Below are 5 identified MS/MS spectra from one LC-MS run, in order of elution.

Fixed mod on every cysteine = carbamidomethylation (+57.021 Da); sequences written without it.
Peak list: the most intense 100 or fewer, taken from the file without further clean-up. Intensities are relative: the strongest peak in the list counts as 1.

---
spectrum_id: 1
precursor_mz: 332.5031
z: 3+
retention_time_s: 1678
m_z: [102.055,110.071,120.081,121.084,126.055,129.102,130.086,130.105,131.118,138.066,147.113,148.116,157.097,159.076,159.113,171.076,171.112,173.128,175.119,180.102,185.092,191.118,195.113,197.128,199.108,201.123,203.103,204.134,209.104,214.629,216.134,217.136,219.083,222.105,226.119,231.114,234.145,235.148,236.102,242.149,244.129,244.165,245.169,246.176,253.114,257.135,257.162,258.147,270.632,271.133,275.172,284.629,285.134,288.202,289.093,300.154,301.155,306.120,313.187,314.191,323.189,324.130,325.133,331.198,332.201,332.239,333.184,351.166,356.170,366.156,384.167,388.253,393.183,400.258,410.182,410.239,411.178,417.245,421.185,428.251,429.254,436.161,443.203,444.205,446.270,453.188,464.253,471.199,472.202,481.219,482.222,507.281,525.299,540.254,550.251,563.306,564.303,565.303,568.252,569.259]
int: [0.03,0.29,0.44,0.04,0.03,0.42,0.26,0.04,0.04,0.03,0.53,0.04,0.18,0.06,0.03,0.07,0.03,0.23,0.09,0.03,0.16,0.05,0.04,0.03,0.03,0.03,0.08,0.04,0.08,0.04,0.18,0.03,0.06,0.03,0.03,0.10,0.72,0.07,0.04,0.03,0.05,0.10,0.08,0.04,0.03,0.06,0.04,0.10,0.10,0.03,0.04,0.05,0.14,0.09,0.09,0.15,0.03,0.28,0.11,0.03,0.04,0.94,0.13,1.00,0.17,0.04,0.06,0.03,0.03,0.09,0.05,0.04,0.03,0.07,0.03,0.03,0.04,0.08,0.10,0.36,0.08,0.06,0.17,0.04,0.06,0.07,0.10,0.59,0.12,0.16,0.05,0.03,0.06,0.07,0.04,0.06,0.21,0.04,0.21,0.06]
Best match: DAHFPPPSK [0.99]
Peak annotations:
ion	m/z
b3	324.130
y2	234.145
b4	471.199
y1	147.113
immonium F	120.081
y1-H2O	129.102
y4	428.251
immonium H	110.071
b3-H2O	306.120
y1-NH3	130.086
b5	568.252
y2-H2O	216.134
y3-H2O^2	157.097
a4	443.203
int. PS	185.092
int. HF	285.134
b3+i	325.133
b4+i	472.202
y3-H2O	313.187
int. AH	209.104
y4+i	429.254
b4-H2O	453.188
y2+i	235.148
a5	540.254
b5+i	569.259
y5	525.299
a2	159.076
b5^2	284.629
int. PP	195.113
a4+i	444.205
immonium F+i	121.084
y1+i	148.116
y1-H2O+i	130.105
b4^2	236.102
y4^2	214.629
int. AHF	356.170
y2-H2O+i	217.136
y4-H2O	410.239
y3-H2O+i	314.191

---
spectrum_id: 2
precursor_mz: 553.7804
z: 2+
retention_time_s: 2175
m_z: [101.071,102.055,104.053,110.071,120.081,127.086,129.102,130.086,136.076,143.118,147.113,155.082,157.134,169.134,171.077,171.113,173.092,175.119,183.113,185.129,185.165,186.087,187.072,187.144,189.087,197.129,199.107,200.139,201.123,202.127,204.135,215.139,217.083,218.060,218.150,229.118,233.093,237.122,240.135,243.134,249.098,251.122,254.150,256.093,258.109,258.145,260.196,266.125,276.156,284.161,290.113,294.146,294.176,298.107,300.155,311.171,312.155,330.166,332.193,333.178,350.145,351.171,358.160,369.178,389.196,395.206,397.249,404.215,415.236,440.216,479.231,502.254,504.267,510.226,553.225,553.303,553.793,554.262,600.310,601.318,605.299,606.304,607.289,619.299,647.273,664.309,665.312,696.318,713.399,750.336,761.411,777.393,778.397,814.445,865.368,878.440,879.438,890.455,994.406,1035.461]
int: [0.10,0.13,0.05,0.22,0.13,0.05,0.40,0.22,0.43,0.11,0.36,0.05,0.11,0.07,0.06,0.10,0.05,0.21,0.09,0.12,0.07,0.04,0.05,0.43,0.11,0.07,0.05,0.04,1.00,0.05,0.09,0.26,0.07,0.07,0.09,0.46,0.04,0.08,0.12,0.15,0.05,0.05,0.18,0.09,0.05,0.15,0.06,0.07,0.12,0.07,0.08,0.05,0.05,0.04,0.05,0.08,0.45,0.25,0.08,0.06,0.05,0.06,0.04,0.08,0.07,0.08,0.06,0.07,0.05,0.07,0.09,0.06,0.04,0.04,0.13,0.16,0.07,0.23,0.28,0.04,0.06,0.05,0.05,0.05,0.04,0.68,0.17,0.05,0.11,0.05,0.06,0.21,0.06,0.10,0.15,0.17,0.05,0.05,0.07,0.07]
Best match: DLTIGQM(ox)QGK [0.99]
Peak annotations:
ion	m/z
a2	201.123
y6	664.309
b2	229.118
b3-H2O	312.155
y1-H2O	129.102
y1	147.113
y6-CH4SO	600.310
b3	330.166
y1-NH3	130.086
y7	777.393
y8	878.440
y6+i	665.312
y7-CH4SO	713.399
y8-CH4SO	814.445
immonium Q	101.071
y4	479.231
y2	204.135
y3	332.193
y7^2	389.196
y7+i	778.397
a2+i	202.127
immonium M	104.053
y8+i	879.438
y5	607.289
y6-CH4SO+i	601.318

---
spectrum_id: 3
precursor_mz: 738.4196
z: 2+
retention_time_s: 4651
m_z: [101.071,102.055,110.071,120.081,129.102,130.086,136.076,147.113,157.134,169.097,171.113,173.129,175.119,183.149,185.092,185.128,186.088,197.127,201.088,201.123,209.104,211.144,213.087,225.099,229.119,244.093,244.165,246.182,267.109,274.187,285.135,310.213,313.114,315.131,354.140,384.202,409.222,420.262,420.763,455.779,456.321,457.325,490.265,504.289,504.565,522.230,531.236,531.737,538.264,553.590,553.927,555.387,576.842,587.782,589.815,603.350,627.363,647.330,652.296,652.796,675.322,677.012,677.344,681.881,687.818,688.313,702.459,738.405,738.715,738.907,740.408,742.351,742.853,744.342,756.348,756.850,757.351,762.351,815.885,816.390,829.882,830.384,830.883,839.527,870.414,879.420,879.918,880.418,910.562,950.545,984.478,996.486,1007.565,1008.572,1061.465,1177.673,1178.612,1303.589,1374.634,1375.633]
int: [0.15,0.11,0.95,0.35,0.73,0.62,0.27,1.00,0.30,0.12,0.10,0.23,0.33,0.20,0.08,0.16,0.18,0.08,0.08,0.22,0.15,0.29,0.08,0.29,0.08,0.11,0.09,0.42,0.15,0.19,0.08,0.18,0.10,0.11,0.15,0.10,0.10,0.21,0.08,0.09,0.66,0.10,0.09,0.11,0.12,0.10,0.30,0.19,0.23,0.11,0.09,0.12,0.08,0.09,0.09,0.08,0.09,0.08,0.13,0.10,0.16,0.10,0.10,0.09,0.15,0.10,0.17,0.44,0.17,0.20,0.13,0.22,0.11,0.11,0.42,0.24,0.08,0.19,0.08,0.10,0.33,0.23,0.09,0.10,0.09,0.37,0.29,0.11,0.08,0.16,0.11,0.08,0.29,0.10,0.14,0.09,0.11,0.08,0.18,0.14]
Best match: LGQGLGPIHLSEVR [0.99]
Peak annotations:
ion	m/z
immonium H	110.071
y1	175.119
y9	1007.565
y2	274.187
y8	950.545
immonium Q	101.071
y6	740.408
immonium E	102.055
y9^2	504.289
y9+i	1008.572
b2	171.113
y4	490.265
y13^2	681.881
y11	1177.673
y5	603.350
Likely interfering peptide: AISHEHSPSDLEAHFVPLVK, 3+, precursor 738.38. Ions: y1 147.113, b2 185.128, y2 246.182, b4 409.222, y4 456.321, b5 538.264, y5 555.387, b6 675.322, y6 702.459, b7 762.351, b10 1061.465, b12 1303.589, b13 1374.634

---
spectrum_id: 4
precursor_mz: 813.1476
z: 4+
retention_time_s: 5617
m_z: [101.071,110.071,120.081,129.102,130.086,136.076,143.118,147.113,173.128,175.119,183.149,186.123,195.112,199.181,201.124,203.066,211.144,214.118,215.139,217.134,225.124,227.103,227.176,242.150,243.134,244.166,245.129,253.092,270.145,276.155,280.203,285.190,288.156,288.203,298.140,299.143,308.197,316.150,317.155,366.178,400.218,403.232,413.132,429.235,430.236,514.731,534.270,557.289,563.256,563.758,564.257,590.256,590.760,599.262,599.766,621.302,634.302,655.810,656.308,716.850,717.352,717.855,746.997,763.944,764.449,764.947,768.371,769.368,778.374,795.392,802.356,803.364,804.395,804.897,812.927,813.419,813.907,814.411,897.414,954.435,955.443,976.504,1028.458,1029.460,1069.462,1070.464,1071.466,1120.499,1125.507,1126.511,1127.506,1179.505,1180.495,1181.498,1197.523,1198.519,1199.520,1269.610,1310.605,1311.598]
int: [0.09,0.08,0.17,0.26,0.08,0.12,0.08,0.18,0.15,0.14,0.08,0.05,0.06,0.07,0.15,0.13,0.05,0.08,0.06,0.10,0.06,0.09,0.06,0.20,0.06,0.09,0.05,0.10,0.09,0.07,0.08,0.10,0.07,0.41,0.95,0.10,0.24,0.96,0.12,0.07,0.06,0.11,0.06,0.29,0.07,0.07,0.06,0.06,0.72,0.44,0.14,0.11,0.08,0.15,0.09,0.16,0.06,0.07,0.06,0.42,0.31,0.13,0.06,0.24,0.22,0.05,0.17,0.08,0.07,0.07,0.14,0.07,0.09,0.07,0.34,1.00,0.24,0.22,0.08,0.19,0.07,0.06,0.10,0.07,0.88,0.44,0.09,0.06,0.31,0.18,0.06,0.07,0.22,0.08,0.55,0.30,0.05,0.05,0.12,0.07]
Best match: VGGVSPEEHPAPEVSTPFPPLPPEPEGGGEEK [0.90]
Peak annotations:
ion	m/z
int. APE	298.140
y11^2	563.256
y11^2+i	563.758
y14^2	716.850
y11	1125.507
y14^2+i	717.352
a2	129.102
int. PPL	308.197
y11+i	1126.511
y1	147.113
immonium F	120.081
y8	802.356
y11^2+2i	564.257
y14^2+2i	717.855
int. PEEHP	590.256
y10	1028.458
int. APE+i	299.143
int. VST-H2O	270.145
y1-NH3	130.086
b3	214.118
immonium H	110.071
y10+i	1029.460
y2	276.155
int. VST	288.156
y10^2	514.731
y8+i	803.364
b16-H2O^2	778.374
b5	400.218
y11+2i	1127.506
a3	186.123
Likely interfering peptide: DSLLQDGEFSMDLR, 2+, precursor 813.38. Ions: y1 175.119, b2 203.066, y2 288.203, b3 316.150, y3 403.232, b4 429.235, y4 534.270, b5 557.289, y5 621.302, y6 768.371, y7 897.414, y8 954.435, y9 1069.462, y10 1197.523, y11 1310.605

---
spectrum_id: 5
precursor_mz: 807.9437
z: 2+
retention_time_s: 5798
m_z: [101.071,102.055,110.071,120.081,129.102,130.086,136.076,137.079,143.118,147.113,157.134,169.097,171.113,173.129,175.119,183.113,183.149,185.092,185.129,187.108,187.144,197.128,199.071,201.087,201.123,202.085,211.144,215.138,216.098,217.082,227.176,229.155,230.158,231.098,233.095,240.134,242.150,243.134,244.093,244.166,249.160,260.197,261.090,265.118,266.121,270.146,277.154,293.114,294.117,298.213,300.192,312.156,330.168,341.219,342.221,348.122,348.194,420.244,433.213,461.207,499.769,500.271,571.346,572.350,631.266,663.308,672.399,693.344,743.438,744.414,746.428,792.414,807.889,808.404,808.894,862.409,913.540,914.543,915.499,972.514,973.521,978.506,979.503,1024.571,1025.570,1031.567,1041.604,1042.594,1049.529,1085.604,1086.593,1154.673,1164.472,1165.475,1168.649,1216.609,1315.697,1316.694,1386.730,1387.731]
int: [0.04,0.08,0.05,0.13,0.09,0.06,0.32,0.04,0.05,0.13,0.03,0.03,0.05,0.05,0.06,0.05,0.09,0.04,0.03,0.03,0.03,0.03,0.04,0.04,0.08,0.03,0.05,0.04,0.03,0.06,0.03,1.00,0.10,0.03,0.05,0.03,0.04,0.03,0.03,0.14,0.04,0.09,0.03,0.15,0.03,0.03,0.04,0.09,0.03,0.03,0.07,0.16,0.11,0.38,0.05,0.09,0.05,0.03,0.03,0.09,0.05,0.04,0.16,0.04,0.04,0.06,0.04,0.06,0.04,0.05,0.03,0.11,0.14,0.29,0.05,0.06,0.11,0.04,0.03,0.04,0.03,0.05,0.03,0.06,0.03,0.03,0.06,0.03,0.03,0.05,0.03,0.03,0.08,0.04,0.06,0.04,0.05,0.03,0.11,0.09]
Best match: ISEMIQGLATPVDLK [0.99]
Peak annotations:
ion	m/z
y5	571.346
b3-H2O	312.156
y1	147.113
y9	913.540
b3	330.168
y2	260.197
y1-H2O	129.102
b4	461.207
int. SEM	348.122
b2	201.123
immonium E	102.055
y1-NH3	130.086
y10-NH3	1024.571
y10	1041.604
b2-H2O	183.113
a2	173.129
y6	672.399
immonium Q	101.071
y5+i	572.350
y7	743.438
y9+i	914.543
int. GLA	242.150
y11	1154.673
a4	433.213
int. ATP	270.146
y10-NH3+i	1025.570
y8-NH3^2	420.244

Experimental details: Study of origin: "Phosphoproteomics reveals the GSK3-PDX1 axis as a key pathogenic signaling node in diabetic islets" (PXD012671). Species listed for the study: Homo sapiens and Mus musculus. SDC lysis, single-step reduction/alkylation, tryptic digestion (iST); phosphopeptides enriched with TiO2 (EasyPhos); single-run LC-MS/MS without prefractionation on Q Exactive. Sample details: material: pancreatic islets. For digestion, trypsin was used. Fragmentation was carried out by HCD, with Q Exactive as the instrument.